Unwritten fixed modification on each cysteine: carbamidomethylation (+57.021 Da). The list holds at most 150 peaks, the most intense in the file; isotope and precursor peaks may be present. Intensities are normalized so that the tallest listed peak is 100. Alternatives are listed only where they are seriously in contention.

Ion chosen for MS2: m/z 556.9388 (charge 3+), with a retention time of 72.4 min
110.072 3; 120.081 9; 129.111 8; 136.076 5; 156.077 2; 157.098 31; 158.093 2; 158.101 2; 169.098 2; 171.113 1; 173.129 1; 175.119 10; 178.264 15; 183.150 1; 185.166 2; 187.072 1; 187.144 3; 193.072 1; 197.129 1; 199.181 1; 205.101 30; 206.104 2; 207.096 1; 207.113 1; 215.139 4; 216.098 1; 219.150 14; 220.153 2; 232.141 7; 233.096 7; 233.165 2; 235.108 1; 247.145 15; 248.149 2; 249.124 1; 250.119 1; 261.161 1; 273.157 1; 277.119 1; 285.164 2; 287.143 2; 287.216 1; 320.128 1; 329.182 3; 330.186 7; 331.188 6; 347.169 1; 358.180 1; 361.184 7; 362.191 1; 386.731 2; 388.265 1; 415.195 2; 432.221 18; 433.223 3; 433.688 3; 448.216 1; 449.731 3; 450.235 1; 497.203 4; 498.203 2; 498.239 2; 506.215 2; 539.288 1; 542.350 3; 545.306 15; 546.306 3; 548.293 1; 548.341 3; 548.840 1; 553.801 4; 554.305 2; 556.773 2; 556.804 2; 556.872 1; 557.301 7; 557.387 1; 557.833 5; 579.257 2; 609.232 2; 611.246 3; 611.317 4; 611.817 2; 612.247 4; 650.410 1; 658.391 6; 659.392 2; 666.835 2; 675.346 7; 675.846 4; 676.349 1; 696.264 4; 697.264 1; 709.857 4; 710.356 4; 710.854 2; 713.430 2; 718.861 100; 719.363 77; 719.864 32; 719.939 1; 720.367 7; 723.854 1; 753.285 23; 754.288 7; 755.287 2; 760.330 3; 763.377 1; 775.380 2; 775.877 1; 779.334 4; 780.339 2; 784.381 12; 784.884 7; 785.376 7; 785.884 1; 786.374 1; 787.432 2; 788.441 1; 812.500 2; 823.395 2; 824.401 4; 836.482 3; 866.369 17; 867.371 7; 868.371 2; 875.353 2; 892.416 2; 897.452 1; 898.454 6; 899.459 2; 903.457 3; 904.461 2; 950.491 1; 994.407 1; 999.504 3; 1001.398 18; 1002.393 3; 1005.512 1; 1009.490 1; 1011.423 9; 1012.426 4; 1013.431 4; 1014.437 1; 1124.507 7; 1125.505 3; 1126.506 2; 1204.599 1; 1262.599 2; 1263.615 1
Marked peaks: 136.076 Y immonium, 158.093 y1-NH3, 175.119 y1, 187.072 int GE, 205.101 a2, 206.104 a2+i, 216.098 int SQ, 233.096 b2, 273.157 y5²⁺, 320.128 b3, 361.184 y3, 362.191 y3+i, 415.195 y4-NH3, 432.221 y4, 433.223 y4+i, 506.215 b8²⁺, 545.306 y5, 546.306 y5+i, 553.801 y9²⁺, 554.305 y9²⁺+i, 611.317 y10²⁺, 611.817 y10²⁺+i, 658.391 y6, 659.392 y6+i, 666.835 y11-NH3²⁺, 675.346 y11²⁺, 675.846 y11²⁺+i, 676.349 y11²⁺+2i, 709.857 y12-H2O²⁺, 710.356 y12-H2O²⁺+i, 710.854 y12-H2O²⁺+2i, 718.861 y12²⁺, 719.363 y12²⁺+i, 719.864 y12²⁺+2i, 720.367 y12²⁺+3i, 775.380 y13-H2O²⁺, 775.877 y13-H2O²⁺+i, 784.381 y13²⁺, 784.884 y13²⁺+i, 787.432 y7, 788.441 y7+i, 950.491 y8, 1011.423 b8, 1012.426 b8+i, 1013.431 b8+2i, 1014.437 b8+3i, 1124.507 b9, 1125.505 b9+i, 1126.506 b9+2i, 1204.599 y10-NH3
Potential peptides:
1. TMSQDRYEIIAGER (prob. 99%)
Formula: C69H113N21O25S; Theoretical neutral mass: 1667.7937 Da; Mass error: +0.5 ppm; Explained intensity: 54%; Backbone bonds with an ion: 12 of 13; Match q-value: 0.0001; From protein: Chromosome partitioning protein B (parB, Q2K2S4); Location: 80-93; Protein's organism: Rhizobium etli; Neutral mass: 1667.795 Da

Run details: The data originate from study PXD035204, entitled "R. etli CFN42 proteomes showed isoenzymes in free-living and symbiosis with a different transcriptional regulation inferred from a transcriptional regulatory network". Material from Rhizobium etli CFN 42 was analysed. Sample details: strain: CFN42; material: free-living cells; setting: free-living culture; time: 6 h growth; medium: minimal medium with ammonium chloride and succinate. Proteins were proteolysed with trypsin. The peptide ions were fragmented by HCD; the mass spectrometer was LTQ.